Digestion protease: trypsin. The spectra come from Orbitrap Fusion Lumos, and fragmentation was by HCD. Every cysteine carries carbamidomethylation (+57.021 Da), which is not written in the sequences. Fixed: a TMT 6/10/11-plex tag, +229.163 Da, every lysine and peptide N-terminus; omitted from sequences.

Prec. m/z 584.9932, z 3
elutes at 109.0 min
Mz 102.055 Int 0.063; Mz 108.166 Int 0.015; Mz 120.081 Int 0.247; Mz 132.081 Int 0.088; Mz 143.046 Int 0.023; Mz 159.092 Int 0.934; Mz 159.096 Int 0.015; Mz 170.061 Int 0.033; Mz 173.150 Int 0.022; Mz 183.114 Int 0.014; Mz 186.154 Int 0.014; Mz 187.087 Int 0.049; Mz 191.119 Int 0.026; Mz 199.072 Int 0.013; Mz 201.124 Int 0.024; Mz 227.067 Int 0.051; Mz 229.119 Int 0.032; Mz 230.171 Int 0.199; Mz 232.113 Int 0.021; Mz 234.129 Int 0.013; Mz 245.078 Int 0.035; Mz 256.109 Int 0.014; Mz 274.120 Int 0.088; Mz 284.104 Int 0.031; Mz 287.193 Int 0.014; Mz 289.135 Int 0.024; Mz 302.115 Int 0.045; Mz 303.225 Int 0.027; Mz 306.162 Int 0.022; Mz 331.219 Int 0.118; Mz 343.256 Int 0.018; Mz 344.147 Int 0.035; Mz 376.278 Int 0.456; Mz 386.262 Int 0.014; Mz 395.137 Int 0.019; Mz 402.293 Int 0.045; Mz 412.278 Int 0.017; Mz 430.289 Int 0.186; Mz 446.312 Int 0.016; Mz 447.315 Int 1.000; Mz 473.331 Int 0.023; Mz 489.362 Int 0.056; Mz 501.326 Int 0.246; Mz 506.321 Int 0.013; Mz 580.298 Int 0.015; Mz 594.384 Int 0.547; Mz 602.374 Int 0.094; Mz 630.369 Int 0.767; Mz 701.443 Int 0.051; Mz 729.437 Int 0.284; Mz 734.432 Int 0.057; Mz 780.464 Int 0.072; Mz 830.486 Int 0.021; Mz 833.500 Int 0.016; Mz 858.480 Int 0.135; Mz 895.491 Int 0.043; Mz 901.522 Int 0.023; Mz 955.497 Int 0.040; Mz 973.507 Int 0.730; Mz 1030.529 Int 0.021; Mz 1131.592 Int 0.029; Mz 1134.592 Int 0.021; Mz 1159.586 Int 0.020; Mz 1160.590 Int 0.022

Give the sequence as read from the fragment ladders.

The neutral mass of the precursor (m/z 584.9932, 3+) is 1751.958 Da.

Stepping through the y ions from the C-terminus, beginning from water plus a proton (19.018):
y1 376.278: +357.260 = K(+229.16)
y2 447.315: +71.037 = A
y3 594.384: +147.069 = F
y4 780.464: +186.080 = W
y5 895.491: +115.027 = D
What is left from the last y ion to MH+: 857.47 = a gap (residues unknown)

From the N-terminus, the b series, with one proton (1.007) as its origin:
b1 331.219: +330.212 = T with the terminal +229.16
b2 430.289: +99.070 = V
b3 501.326: +71.037 = A
b4 630.369: +129.043 = E
b5 729.437: +99.068 = V
b6 858.480: +129.043 = a mass that would fit E
b7 973.507: +115.027 = D
b8 1159.586: +186.079 = W
What is left from the last b ion to MH+ less water: 575.37 = a gap (residues unknown)

That gives TVAEV<129.043>DWFAK; these steps do not settle the rest.

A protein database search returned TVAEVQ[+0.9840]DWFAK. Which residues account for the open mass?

129.043 Da is Q[+0.9840], whose residues add up to 129.043.
Total: 1751.950 Da calculated, 1751.958 Da from the precursor.

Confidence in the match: 99%
Peak labels: immonium E = 102.055, immonium F = 120.081, immonium W = 159.092, int(EV-28) = 201.124, int(EV) = 229.119, whole tag = 230.171, int(Q[+0.9840]D) = 245.078, int(DW-28) = 274.120, int(DW) = 302.115, a1 = 303.225, b1 = 331.219, int(VQ[+0.9840]D) = 344.147, y1 = 376.278, a2 = 402.293, b2-18 = 412.278, b2 = 430.289, y2 = 447.315, a3 = 473.331, b3 = 501.326, y3 = 594.384, a4 = 602.374, b4 = 630.369, a5 = 701.443, b5 = 729.437, y4 = 780.464, a6 = 830.486, b6 = 858.480, y5 = 895.491, b7-18 = 955.497, b7 = 973.507, a8 = 1131.592, b8 = 1159.586, b8 isotope = 1160.590